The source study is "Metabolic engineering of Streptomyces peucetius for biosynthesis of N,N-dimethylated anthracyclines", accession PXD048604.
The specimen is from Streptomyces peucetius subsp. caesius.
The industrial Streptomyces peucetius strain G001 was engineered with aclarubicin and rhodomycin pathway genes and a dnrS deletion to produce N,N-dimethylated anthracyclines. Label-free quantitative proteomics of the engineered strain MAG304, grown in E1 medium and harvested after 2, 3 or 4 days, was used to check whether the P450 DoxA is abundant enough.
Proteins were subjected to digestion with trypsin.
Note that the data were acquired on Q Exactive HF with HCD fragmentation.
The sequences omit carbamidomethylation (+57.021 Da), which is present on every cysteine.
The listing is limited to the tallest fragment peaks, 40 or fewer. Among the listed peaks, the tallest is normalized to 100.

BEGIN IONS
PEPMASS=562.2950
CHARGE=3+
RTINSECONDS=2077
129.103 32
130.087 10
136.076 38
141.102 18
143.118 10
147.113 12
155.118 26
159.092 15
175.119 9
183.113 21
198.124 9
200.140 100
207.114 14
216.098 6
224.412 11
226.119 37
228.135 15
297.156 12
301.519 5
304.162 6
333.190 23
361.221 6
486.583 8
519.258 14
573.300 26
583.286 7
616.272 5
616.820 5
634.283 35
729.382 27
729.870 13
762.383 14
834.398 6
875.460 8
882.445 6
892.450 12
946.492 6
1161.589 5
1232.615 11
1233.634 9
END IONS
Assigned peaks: [(129.103, "y1-H2O"), (130.087, "y1-NH3"), (147.113, "y1"), (159.092, "immonium W"), (198.124, "int PQ-CO"), (200.140, "a2"), (216.098, "int NT"), (226.119, "int PQ"), (228.135, "b2"), (297.156, "int PQA"), (333.190, "y2"), (486.583, "y13^3+"), (519.258, "y4"), (583.286, "int PQANTA"), (616.272, "y5-H2O"), (616.820, "y11^2+"), (634.283, "y5"), (729.382, "y13^2+"), (762.383, "y6"), (875.460, "y7"), (946.492, "y8"), (1161.589, "y10"), (1232.615, "y11")]
Ranked matches:
#1 NIPQANTALKN[Deamidated]GEWK	99%
Mods: deamidation on N11
Chemical formula: C74H117N21O24
Monoisotopic mass: 1683.8580 Da
Neutral mass: 1683.863 Da
Residues the ladder does not order: N1-I2, P3-Q4, N6-T7, G12-E13